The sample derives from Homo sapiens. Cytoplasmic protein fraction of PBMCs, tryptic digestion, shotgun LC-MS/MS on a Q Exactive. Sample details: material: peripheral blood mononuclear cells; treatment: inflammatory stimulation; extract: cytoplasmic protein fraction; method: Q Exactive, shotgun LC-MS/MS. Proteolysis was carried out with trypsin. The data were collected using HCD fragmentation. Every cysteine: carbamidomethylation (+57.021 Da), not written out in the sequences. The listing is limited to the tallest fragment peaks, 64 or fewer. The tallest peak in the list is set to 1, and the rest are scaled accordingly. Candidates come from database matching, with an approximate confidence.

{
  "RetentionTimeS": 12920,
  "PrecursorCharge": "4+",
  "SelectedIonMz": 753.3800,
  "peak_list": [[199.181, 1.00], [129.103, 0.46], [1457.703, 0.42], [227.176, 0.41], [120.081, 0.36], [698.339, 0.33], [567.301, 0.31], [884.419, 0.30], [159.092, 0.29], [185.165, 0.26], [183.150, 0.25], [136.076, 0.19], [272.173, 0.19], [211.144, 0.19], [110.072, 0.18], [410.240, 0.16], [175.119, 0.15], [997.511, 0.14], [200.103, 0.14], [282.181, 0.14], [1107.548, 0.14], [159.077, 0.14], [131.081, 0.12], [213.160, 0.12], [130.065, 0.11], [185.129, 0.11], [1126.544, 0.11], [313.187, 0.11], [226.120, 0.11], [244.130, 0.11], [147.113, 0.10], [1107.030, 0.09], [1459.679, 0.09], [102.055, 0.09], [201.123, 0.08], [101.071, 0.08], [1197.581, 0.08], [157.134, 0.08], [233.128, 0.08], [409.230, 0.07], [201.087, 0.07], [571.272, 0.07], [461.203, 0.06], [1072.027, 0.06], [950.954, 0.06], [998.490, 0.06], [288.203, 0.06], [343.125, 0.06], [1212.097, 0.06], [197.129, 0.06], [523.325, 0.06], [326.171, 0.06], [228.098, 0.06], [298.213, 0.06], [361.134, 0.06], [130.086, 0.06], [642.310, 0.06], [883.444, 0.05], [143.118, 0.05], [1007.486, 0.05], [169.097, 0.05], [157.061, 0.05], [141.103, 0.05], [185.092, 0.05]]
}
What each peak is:
ion	m/z
immonium E	102.055
immonium H	110.072
int AS-CO	131.081
immonium Y	136.076
int LA-CO	157.134
int AS	159.077
immonium W	159.092
y1+	175.119
int PL-CO	183.150
int LA	185.129
a2+	199.181
int AQ(+0.98)	201.087
int PL	211.144
b2+	227.176
int DK	244.130
y2+	272.173
int PLA	282.181
b3+	298.213
int DPL	326.171
int ASSD	361.134
y3+	409.230
int PYAE	461.203
y5+	567.301
y6+	698.339
y7+	884.419
y16++	950.954
b10+	997.511
b19-H2O++	998.490
y18++	1072.027
y19++	1107.548
y9+	1126.544
y10+	1197.581
y12+	1457.703
Best hit: LLASSDPLAQ(+0.98)IAEDKPYAELWMGTHPR
Reliability: 90%
Alternative assignments: LLASSDPLAQIAEDKPYAELWMGTHPR as its M+1 isotope 5%
The 1 Da shift has two readings: isotope or deamidation.
Modified residues: deamidation on Q10
Chemical formula: C135H208N34O42S
Error: +0.1 ppm
Protein match: Mannose-6-phosphate isomerase (MPI, P34949)
Neutral mass: 3009.491 Da
Order not fixed by the main ion series: S4-L8, A12-K15, P16-Y17, E19-L20, G23-T24